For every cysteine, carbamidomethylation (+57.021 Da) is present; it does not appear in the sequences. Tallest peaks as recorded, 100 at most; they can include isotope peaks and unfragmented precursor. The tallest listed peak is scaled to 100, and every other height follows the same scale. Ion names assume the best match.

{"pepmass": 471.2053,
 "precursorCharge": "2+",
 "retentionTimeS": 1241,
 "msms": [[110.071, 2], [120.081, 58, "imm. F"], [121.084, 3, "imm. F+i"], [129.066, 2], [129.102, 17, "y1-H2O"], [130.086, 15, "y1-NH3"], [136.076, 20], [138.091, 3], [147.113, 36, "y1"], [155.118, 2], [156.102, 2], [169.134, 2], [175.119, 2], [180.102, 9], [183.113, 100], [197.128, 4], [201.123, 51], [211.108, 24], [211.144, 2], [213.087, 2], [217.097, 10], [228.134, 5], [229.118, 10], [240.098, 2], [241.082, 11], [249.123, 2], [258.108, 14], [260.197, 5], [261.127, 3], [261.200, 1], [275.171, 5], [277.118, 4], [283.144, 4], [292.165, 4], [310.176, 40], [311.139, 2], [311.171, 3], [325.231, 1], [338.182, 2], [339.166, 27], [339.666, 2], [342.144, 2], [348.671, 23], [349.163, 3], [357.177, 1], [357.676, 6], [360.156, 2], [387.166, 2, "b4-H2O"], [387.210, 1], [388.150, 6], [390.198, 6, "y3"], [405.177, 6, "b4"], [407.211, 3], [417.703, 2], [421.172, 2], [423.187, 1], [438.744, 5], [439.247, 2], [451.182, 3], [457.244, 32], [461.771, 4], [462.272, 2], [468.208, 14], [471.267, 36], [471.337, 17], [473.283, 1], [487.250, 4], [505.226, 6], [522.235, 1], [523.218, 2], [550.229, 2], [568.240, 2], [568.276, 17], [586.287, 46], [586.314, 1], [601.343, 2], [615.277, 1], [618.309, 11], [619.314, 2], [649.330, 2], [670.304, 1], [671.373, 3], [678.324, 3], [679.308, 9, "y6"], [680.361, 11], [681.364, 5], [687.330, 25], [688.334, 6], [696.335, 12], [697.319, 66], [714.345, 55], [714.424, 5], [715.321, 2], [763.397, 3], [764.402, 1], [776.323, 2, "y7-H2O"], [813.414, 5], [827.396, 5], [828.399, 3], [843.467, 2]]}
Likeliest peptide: FDAAM(+15.99)NEK
Confidence: 90%
Chemical formula: C39H60N10O15S
Mass error: +0.0 ppm
Intensity explained: 15%
Cleavages seen: 4 of 7
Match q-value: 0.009
Likely co-fragmented peptide: EVQEFYK/2 at m/z 471.73, with 229.118 b2, 310.176 y2, 357.177 b3, 457.244 y3, 586.287 y4, 714.345 y5, 813.414 y6

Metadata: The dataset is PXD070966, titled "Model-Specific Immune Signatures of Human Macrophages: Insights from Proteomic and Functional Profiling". The sample originates from Homo sapiens. Sample details: material: PBMC-derived macrophages; treatment: IFN-gamma; dose: 10 ng/mL; time: 48 h; medium: RPMI-1640 with 5% human serum and M-CSF. The proteins were cleaved with trypsin. Fragmentation was carried out by HCD, with Orbitrap Exploris 480 as the instrument.